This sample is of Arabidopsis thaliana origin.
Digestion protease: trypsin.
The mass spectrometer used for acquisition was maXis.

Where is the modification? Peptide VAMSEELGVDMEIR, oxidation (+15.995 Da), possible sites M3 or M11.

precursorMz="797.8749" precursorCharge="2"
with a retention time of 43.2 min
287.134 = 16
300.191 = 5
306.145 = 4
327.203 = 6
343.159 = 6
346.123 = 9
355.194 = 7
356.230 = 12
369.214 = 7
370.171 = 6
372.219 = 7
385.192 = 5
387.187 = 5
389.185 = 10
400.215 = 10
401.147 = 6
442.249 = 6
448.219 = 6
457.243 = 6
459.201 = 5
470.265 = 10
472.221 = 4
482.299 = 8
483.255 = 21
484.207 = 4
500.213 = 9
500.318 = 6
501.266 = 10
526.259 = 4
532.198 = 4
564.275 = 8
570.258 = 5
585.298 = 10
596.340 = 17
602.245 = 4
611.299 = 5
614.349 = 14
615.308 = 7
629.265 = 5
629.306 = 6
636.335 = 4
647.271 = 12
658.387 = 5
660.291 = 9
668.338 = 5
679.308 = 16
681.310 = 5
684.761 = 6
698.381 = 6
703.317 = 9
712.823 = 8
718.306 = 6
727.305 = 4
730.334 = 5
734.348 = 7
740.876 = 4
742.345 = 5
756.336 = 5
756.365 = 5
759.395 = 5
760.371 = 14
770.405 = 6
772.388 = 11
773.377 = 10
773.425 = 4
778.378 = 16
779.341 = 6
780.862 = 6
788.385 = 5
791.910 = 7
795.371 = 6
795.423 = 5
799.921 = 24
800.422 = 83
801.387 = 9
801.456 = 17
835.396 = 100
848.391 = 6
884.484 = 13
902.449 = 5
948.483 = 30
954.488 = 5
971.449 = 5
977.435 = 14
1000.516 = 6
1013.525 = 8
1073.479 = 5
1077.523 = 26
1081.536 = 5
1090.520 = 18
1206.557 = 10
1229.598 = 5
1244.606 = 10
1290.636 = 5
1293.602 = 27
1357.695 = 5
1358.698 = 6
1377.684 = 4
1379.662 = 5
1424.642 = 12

M11 carries the modification: VAMSEELGVDM[+15.9949]EIR. A modification at M11 accounts for y7 at 835.396, y8 at 948.483 and y11 at 1293.602, whereas one at M3 does not.

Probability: 0.99
Fragment matches: 835.40 y7; 948.48 y8; 1293.60 y11; 1077.52 y9; 679.31 y5; 778.38 y6; 760.37 y6-H2O; 884.48 y8-CH4SO; 647.27 b6; 1424.64 y12; 1206.56 y10; 400.22 y3-NH3; 389.19 b4; 346.12 int SEE; 500.21 b5-H2O; 712.82 y12++; 564.28 y4; 1013.53 y9-CH4SO; 615.31 y5-CH4SO; 742.35 b7-H2O; 629.27 b6-H2O; 1229.60 y11-CH4SO